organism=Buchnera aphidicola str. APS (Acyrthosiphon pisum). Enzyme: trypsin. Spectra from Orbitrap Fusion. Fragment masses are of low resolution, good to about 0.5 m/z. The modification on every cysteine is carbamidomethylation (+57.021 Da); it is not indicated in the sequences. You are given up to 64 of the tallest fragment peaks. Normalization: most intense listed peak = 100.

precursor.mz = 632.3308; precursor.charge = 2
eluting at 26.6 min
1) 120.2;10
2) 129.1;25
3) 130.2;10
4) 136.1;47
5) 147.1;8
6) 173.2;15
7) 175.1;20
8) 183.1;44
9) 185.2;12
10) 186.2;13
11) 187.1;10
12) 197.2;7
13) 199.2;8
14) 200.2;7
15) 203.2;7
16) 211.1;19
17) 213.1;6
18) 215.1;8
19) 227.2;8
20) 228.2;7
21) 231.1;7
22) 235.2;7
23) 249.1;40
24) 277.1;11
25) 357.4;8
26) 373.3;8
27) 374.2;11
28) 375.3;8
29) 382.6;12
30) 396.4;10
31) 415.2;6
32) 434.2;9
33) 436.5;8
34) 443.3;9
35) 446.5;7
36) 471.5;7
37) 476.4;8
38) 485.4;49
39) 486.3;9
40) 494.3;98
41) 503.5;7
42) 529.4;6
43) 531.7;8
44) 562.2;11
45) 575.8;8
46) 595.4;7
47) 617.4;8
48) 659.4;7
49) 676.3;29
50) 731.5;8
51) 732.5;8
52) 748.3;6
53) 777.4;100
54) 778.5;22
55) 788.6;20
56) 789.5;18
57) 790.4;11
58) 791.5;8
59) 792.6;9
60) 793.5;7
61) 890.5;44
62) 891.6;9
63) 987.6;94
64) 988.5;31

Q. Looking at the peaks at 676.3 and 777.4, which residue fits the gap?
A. The difference is 101.1, which corresponds to threonine (T), residue mass 101.0.

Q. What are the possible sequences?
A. LYPLTNQVCR (99%)

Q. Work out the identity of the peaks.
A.
| m/z | ion |
|---|---|
| 777.4 | y6 |
| 494.3 | y8++ |
| 987.6 | y8 |
| 485.4 | y8-H2O++ |
| 136.1 | immonium Y |
| 890.5 | y7 |
| 249.1 | a2 |
| 988.5 | y8 isotope |
| 676.3 | y5 |
| 778.5 | y6 isotope |
| 175.1 | y1 |
| 562.2 | y4 |
| 277.1 | b2 |
| 374.2 | b3 |
| 434.2 | y3 |
| 891.6 | y7 isotope |
| 575.8 | y9++ |
| 659.4 | y5-NH3 |

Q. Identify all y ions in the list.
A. y1, y3, y4, y5, y6, y7, y8 and y9.

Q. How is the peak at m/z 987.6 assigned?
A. m/z 987.6 is identified as y8, representing the last 8 residues (PLTNQVCR), charge 1+.

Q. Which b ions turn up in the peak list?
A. b2 and b3.

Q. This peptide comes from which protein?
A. Outer membrane protein A (ompA, P57414), residues 313 to 322.